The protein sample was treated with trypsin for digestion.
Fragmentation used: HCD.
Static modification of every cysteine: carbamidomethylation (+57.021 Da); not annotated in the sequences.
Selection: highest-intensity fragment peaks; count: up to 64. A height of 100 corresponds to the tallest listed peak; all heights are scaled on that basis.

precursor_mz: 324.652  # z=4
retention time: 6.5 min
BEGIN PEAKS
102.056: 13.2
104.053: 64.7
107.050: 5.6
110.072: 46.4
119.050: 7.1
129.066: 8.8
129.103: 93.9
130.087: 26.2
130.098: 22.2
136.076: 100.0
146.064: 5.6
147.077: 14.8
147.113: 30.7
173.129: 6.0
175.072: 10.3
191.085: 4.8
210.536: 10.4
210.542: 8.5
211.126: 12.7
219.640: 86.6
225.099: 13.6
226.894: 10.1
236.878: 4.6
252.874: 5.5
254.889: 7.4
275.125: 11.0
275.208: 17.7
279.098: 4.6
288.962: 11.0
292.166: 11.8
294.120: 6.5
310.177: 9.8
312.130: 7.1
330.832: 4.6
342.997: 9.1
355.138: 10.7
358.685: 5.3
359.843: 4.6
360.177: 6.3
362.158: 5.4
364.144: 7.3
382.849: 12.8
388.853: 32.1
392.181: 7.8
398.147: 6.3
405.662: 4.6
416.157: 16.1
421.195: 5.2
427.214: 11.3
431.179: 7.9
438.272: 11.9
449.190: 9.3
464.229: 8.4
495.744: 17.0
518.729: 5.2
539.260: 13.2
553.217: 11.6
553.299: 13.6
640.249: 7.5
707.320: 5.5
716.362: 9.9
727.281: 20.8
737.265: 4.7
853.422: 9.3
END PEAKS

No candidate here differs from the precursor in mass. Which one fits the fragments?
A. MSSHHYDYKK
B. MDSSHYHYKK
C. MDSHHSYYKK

Final answer: A, MSSHHYDYKK.

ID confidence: very high
Peak assignments: {"imm. M": 104.053, "imm. H": 110.072, "y1-H2O": 129.103, "y1-NH3": 130.087, "imm. Y": 136.076, "SS-CO internal": 147.077, "y1": 147.113, "SS internal": 175.072, "a2": 191.085, "y3-NH3++": 211.126, "y3++": 219.640, "SH internal": 225.099, "HH internal": 275.125, "y2": 275.208, "YD internal": 279.098, "YK internal": 292.166, "SSH-H2O internal": 294.120, "SSH internal": 312.130, "y7+++": 330.832, "y5++": 358.685, "y8+++": 359.843, "SHH internal": 362.158, "y9+++": 388.853, "HYD internal": 416.157, "y6++": 427.214, "y3": 438.272, "SSHH internal": 449.190, "y7++": 495.744, "y8++": 539.260, "HHYD internal": 553.217, "y4": 553.299, "y5": 716.362, "y6": 853.422}